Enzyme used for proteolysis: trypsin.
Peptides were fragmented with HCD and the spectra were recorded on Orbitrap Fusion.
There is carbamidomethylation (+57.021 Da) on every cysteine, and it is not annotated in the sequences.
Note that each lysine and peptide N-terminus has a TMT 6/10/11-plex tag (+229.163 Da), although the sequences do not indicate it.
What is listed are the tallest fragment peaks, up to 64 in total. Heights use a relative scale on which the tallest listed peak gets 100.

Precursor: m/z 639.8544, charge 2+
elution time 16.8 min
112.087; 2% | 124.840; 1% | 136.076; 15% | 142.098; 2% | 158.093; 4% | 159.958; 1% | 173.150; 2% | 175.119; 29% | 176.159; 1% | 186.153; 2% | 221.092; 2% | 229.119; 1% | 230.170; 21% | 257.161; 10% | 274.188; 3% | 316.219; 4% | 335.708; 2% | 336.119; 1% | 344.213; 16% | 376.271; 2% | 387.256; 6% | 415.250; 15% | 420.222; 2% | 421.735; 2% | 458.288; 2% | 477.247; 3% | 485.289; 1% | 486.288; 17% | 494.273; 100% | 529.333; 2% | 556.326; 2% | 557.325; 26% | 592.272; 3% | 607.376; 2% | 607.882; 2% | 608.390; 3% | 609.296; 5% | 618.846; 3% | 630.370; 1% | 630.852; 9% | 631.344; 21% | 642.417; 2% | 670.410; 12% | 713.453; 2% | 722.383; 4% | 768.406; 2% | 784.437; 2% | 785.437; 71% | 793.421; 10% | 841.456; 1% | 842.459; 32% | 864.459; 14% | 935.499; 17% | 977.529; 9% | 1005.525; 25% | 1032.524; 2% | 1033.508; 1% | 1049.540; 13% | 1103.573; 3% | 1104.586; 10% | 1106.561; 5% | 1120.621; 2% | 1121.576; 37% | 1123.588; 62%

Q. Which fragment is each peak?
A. 175.119 y1 +R, 274.188 y2 +V, 494.273 y4 +GY, 609.296 y5 +D, 722.383 y6 +L, 793.421 y7 +A, 864.459 y8 +A, 935.499 y9 +A, 344.213 b1 +N, 415.250 b2 +A, 486.288 b3 +A, 557.325 b4 +A, 670.410 b5 +L, 785.437 b6 +D, 842.459 b7 +G, 1005.525 b8 +Y, 1104.586 b9 +V, 158.093 y1-NH3, 257.161 y2-NH3, 420.222 y3-NH3, 477.247 y4-NH3, 592.272 y5-NH3, 768.406 b6-NH3, 316.219 a1, 387.256 a2, 458.288 a3, 529.333 a4, 642.417 a5, 977.529 a8, 630.852 prec-H2O²⁺, 631.344 prec-NH3²⁺, 221.092 GY internal, 229.119 LD internal, 336.119 DGY internal, 112.087 Imm-R-NH3, 136.076 Imm-Y, 230.170 intact tag

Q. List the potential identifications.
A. NAAALDGYVR [confident]

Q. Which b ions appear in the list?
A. b1, b2, b3, b4, b5, b6, b7, b8 and b9.

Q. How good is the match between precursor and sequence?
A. theoretical_mz=639.8538; error=+0.9 ppm.

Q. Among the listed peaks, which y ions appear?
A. y1, y2, y4, y5, y6, y7, y8 and y9.

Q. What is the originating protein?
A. Cytoplasmic dynein 2 heavy chain 1 (DHC1B, Q9SMH5), residues 720 to 729 (shared; other genes: 1).